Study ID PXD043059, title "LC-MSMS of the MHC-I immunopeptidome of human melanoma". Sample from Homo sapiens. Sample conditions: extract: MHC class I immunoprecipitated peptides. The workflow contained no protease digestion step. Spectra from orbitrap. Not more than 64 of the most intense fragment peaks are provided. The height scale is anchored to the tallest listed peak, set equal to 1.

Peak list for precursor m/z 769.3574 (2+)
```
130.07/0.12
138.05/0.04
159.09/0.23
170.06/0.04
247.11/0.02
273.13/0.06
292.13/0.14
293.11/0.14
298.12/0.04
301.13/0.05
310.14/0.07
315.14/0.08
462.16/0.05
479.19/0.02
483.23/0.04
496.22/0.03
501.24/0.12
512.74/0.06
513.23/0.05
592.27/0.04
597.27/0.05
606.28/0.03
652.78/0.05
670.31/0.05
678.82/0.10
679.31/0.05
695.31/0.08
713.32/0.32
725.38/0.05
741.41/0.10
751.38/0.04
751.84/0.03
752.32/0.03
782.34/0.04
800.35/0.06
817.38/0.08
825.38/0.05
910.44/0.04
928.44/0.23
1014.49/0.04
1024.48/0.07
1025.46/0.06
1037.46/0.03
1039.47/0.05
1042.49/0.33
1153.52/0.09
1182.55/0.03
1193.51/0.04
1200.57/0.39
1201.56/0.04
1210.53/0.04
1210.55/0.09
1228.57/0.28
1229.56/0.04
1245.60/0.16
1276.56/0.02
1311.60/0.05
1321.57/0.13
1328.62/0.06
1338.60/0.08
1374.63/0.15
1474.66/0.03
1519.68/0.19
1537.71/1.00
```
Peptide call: ETNRPDSKNWQY (almost certain)
Mods: none
Elemental formula: C66H96N20O23
Monoisotopic mass: 1536.6957 Da
Error: +2.9 ppm
Share of listed intensity explained: 54%
Backbone bonds with an ion: 7 of 11
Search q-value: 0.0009
Source protein: 26S proteasome non-ATPase regulatory subunit 6 (PSMD6, Q15008)
Taxon: Homo sapiens
Residues whose order the peaks leave open: E1-R4, P5-D6
Annotation: 310.14: y2+, 496.22: y3+, 825.38: y6+, 1037.46: y8+, 501.24: b4+, 713.32: b6+, 800.35: b7+, 928.44: b8+, 1042.49: b9+, 1228.57: b10+, 678.82: b11++, 292.13: y2-H2O+, 293.11: y2-NH3+, 479.19: y3-NH3+, 483.23: b4-H2O+, 695.31: b6-H2O+, 782.34: b7-H2O+, 910.44: b8-H2O+, 1024.48: b9-H2O+, 1025.46: b9-NH3+, 512.74: b9-H2O++, 513.23: b9-NH3++, 1210.55: b10-H2O+, 606.28: b10-NH3++, 1338.60: b11-H2O+, 670.31: b11-NH3++, 1014.49: a9+, 1200.57: a10+, 273.13: NW-CO internal, 301.13: NW internal, 315.14: WQ internal, 159.09: immonium W